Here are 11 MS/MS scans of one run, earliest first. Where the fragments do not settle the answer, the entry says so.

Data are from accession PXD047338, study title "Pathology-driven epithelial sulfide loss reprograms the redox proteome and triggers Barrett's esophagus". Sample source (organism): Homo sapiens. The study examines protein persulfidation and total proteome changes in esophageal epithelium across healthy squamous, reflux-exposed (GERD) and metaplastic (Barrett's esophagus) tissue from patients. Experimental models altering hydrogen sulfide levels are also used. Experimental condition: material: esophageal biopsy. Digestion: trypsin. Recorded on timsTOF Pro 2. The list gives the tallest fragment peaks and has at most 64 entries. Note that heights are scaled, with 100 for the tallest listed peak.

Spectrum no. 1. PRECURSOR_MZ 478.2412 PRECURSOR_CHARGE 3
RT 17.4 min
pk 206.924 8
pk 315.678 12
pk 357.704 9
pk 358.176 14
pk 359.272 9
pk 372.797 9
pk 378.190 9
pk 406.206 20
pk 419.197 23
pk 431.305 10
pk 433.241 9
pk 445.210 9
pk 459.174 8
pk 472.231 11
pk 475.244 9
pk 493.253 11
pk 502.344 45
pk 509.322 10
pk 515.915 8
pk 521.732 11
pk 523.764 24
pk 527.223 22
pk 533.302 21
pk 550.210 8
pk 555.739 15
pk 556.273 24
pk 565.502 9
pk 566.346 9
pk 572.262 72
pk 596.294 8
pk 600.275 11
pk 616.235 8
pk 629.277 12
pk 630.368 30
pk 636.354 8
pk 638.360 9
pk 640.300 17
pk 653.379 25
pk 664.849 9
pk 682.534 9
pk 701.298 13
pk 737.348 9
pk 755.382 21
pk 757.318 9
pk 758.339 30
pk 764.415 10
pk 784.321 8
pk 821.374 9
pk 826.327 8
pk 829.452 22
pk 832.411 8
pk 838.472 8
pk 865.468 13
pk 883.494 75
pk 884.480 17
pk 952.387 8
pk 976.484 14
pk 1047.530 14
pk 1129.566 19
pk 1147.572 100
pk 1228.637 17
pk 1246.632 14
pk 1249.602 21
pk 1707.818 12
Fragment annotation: y9^2 = 523.764, y10 = 1147.572, y10-H2O = 1129.566, prec-H2O^3 = 472.231
Putative IDs:
#1 ERTLDEAPRPPK and an aluminium ion in place of three protons (+23.958 Da), position not fixed by the fragments: 0.20
#2 NRWDETPKTER as its M+1 isotope: 0.10
More than one peptide fits the precursor and some of the fragments.

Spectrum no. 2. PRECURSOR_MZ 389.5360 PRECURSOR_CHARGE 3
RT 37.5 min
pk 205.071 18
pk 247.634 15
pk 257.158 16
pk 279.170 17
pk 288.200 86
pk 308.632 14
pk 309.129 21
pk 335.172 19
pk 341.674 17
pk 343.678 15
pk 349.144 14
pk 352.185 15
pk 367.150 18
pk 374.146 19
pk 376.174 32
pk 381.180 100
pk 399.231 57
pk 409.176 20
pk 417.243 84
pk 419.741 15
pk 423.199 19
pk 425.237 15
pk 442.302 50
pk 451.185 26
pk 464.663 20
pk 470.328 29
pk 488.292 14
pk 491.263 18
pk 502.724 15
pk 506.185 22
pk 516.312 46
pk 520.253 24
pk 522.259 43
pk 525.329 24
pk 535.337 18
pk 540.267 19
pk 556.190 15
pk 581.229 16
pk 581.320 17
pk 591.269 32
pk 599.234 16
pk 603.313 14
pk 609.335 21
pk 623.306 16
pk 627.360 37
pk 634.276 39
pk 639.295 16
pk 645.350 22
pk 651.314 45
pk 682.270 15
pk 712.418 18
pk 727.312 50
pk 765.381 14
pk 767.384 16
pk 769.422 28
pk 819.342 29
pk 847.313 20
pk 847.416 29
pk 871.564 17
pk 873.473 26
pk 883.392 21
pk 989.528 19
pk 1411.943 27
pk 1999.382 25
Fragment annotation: no assignments
Putative IDs: unknown

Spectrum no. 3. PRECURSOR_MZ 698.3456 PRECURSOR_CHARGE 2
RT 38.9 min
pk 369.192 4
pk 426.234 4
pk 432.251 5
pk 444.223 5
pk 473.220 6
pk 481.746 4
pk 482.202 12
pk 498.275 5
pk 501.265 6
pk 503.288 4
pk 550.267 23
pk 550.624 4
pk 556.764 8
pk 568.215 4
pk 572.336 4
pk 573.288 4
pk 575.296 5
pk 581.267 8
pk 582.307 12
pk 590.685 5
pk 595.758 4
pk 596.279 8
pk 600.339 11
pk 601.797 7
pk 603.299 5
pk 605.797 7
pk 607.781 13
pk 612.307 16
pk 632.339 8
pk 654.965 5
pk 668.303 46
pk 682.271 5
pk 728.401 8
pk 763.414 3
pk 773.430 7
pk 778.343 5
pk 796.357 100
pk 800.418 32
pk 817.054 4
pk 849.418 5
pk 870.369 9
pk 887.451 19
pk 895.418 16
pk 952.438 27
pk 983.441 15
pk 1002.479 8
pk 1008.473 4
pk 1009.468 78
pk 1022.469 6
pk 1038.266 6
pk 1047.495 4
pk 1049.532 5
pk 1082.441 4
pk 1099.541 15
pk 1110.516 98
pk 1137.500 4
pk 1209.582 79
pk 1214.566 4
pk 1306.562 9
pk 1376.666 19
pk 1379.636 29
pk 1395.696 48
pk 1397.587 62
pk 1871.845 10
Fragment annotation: y4 = 482.202, y5 = 581.267, y6 = 668.303, y7 = 796.357, y8 = 895.418, y9 = 952.438, y10 = 1009.468, y11 = 1110.516, y12 = 1209.582, b6 = 501.265, b7 = 600.339, b8 = 728.401, y7-H2O = 778.343, b5-H2O = 426.234, a7 = 572.336
Putative IDs:
#1 SVVTGGVQSVM(diox)GSR: 0.85

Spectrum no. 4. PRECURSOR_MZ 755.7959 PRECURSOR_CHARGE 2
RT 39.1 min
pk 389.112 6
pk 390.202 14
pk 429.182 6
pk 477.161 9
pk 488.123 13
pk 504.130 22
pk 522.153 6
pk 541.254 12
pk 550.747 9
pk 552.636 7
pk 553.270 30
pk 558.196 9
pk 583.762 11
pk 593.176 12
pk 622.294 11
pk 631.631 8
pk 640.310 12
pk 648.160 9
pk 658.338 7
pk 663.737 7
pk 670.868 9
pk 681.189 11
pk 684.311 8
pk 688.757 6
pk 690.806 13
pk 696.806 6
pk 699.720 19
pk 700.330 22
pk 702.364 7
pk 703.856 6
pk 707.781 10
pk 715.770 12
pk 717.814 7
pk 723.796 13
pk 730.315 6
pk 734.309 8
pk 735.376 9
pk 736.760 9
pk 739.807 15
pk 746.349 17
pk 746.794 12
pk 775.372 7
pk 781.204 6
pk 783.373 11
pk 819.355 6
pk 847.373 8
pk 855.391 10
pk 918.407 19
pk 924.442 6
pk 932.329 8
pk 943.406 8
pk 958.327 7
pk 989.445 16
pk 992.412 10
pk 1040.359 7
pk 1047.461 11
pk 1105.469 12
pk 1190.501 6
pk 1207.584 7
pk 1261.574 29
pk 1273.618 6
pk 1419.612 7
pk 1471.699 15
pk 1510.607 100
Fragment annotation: y3 = 390.202, y4 = 553.270, y5 = 700.330, y6 = 847.373, y7 = 918.407, y8 = 989.445, b4 = 522.153, b5 = 593.176, b8 = 958.327, y6-CH4SO = 783.373, b3-H2O = 389.112, b4-H2O = 504.130, prec-CH4SO^2 = 723.796, prec-H2O^2 = 746.794
Putative IDs:
#1 EM(diox)NDAAM(ox)FYTNR: 0.85

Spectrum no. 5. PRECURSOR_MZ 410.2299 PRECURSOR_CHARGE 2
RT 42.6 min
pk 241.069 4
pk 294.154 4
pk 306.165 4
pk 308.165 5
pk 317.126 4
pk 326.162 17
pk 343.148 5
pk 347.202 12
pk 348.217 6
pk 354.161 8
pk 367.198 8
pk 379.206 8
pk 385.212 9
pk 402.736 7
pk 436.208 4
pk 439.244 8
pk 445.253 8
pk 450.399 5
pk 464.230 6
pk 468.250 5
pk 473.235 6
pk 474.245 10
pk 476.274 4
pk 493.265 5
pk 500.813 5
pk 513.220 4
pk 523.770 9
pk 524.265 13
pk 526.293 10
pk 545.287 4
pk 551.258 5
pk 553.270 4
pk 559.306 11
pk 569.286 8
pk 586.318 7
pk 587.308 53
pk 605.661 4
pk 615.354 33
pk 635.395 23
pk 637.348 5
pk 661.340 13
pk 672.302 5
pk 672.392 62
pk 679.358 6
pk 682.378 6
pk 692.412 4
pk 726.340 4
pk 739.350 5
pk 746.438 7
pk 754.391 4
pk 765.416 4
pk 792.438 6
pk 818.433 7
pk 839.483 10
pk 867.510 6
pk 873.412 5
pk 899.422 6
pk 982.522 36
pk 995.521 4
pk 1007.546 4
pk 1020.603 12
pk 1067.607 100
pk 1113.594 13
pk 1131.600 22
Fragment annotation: y4 = 476.274, y5 = 559.306, y6 = 672.392, b4 = 473.235, b5 = 586.318
Putative IDs:
#1 FLT(-h2o)EISK: 0.30
#2 FLTEIS(-h2o)K: 0.05
Positional isomers that this scan does not fully resolve.

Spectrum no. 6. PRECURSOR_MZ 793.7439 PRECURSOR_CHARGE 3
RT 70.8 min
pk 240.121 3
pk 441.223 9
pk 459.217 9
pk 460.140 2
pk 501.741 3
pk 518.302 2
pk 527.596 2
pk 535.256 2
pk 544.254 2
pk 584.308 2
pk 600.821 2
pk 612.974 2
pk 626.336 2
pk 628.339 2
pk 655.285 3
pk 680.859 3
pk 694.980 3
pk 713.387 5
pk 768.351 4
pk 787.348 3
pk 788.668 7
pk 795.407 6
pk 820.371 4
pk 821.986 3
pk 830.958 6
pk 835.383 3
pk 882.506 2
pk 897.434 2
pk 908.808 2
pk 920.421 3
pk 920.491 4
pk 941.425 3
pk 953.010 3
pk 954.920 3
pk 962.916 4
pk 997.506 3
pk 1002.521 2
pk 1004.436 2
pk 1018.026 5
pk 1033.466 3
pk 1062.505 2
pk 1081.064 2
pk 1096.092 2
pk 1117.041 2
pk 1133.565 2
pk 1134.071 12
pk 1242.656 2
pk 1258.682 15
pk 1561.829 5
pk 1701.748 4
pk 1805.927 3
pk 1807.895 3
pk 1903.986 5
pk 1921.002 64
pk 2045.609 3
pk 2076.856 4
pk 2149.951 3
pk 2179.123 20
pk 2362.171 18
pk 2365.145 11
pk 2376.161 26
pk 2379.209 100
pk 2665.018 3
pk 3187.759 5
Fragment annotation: y7 = 920.491, y10 = 1258.682, y14^2 = 830.958, y16 = 1921.002, y17^2 = 1018.026, y19 = 2179.123, y20^2 = 1133.565, b5 = 459.217, b8 = 820.371, b20^2 = 1117.041, y15-H2O = 1805.927, y16-NH3 = 1903.986, y19-H2O^2 = 1081.064, prec = 2379.209
Putative IDs:
#1 LSGSNPYTTVTPQIINSKW(ox)EK: 0.35

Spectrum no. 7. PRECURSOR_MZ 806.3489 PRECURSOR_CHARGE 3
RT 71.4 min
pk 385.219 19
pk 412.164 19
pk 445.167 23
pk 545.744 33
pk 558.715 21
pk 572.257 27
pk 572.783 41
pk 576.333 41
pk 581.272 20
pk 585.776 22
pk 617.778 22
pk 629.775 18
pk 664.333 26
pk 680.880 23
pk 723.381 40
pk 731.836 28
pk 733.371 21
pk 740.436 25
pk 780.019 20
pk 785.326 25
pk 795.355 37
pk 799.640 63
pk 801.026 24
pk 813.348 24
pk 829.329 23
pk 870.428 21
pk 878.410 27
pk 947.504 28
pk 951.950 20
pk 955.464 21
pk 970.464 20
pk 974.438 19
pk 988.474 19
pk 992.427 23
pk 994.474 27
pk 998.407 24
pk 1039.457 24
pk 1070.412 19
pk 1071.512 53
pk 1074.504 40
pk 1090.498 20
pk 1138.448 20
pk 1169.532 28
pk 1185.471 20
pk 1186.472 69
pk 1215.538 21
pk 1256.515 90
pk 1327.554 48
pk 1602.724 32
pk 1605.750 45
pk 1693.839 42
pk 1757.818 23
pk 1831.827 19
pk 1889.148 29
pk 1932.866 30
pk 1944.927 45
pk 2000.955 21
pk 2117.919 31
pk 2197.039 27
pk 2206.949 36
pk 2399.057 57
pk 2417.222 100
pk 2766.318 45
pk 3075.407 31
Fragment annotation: no assignments
Putative IDs: no reliable match

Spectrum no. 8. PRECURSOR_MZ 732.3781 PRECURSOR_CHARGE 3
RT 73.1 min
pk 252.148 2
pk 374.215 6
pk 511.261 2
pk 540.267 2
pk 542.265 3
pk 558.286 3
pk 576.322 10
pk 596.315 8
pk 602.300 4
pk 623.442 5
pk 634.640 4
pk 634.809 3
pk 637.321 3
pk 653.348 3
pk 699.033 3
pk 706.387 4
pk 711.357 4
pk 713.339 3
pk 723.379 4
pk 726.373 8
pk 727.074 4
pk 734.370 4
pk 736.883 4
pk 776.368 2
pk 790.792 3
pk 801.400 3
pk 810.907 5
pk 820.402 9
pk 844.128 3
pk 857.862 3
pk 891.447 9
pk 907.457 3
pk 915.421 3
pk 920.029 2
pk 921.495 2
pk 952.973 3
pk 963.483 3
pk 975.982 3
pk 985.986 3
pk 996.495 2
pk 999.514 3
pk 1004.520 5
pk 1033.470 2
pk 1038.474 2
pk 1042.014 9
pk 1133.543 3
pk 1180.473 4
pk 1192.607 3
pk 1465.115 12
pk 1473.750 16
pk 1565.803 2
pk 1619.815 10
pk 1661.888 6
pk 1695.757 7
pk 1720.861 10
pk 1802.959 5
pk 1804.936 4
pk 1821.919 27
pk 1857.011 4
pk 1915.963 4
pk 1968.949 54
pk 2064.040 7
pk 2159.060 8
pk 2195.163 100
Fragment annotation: y7 = 820.402, y8 = 891.447, y9 = 1004.520, y13^2 = 736.883, y15 = 1720.861, y16 = 1821.919, y17 = 1968.949, b3 = 374.215, b6 = 723.379, b10^2 = 596.315, b14 = 1619.815, y17-H2O^2 = 975.982, y18-H2O = 2064.040, b5-H2O = 558.286, b13-NH3 = 1473.750, b14-H2O^2 = 801.400, prec-H2O^3 = 726.373
Putative IDs:
#1 ILM(ox)TTFPNKELADESQTLK: 0.85

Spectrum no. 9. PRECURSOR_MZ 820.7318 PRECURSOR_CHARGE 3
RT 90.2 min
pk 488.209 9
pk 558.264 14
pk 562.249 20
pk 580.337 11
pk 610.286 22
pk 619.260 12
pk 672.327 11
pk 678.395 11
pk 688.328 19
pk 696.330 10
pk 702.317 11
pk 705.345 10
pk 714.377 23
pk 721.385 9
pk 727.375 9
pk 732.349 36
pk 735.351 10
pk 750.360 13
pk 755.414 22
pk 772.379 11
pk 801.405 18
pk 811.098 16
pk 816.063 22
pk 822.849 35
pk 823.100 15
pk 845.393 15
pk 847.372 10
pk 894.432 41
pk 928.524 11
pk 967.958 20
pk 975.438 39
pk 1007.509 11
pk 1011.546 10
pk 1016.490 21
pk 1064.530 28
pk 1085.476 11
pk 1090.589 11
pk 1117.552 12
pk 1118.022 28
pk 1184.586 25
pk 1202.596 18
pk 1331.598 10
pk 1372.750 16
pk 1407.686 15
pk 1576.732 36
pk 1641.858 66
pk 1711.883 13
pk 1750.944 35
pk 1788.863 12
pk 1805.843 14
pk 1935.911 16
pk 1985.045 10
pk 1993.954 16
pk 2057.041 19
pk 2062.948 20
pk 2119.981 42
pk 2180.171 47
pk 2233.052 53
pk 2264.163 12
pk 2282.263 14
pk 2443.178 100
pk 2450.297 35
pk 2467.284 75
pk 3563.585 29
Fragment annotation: no assignments
Putative IDs: unidentified

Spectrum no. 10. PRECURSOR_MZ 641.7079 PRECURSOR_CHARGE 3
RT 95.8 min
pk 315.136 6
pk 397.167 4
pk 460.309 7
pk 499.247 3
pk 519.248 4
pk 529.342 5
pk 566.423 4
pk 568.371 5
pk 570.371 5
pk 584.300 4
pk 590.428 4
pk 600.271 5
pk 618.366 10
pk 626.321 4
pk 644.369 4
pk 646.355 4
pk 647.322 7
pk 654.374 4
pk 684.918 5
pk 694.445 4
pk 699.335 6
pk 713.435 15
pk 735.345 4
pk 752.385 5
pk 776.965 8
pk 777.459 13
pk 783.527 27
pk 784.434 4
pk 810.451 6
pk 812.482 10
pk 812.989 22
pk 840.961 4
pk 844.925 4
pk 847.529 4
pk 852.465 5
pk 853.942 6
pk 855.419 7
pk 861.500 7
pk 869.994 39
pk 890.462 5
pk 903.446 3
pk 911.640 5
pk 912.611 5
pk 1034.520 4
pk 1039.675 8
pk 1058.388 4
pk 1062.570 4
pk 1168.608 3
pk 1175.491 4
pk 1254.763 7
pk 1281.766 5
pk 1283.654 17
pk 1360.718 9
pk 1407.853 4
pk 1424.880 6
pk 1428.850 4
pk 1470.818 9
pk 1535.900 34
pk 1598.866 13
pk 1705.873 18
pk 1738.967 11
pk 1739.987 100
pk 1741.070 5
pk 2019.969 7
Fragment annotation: y4 = 460.309, y7 = 783.527, y10^2 = 570.371, y11 = 1254.763, y14^2 = 776.965, y15^2 = 812.482, y16 = 1738.967, y16^2 = 869.994, b5 = 499.247, y14-NH3 = 1535.900
Putative IDs:
#1 ALN(deam)AQGLDVEKPLILTVK: 0.85
#2 ALNAQ(deam)GLDVEKPLILTVK: 0.10
Positional isomers that this scan does not fully resolve.

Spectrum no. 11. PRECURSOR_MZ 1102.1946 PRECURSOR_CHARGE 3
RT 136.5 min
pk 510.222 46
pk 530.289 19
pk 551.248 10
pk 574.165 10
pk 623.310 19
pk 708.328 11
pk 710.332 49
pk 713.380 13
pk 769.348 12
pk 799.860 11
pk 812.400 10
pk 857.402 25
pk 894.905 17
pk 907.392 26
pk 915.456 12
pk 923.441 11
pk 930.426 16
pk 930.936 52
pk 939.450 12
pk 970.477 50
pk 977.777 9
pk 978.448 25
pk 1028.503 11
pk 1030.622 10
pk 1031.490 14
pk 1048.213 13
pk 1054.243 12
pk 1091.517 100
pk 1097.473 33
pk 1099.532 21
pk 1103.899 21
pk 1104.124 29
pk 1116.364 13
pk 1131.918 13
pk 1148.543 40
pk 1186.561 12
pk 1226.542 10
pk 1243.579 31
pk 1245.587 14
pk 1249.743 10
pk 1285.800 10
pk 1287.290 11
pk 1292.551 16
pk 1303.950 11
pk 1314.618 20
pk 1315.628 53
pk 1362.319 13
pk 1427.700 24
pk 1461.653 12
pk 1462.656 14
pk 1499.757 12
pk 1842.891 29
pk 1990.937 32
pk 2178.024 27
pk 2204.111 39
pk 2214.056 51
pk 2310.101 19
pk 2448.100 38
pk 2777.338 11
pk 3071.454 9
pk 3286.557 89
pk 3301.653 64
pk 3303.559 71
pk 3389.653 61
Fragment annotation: y4 = 510.222, y5 = 623.310, y6 = 710.332, y7 = 857.402, y8 = 970.477, y9 = 1099.532, y10 = 1186.561, y11 = 1243.579, y12 = 1314.618, y13 = 1427.700, y21 = 2214.056, b9 = 907.392, b10 = 978.448, b11 = 1091.517, b12 = 1148.543, b13 = 1245.587, b15 = 1461.653, b20 = 1990.937, b30 = 3071.454, y11-NH3 = 1226.542, y22-NH3 = 2310.101, b28-H2O = 2777.338, b15 13C = 1462.656
Putative IDs:
#1 TAIAM(diox)GMAQALGPDTPFTAIAGSEIFSLEM(ox)SK: 0.45
#2 TAIAMGM(diox)AQALGPDTPFTAIAGSEIFSLEM(ox)SK: 0.40
Positional isomers that this scan does not fully resolve.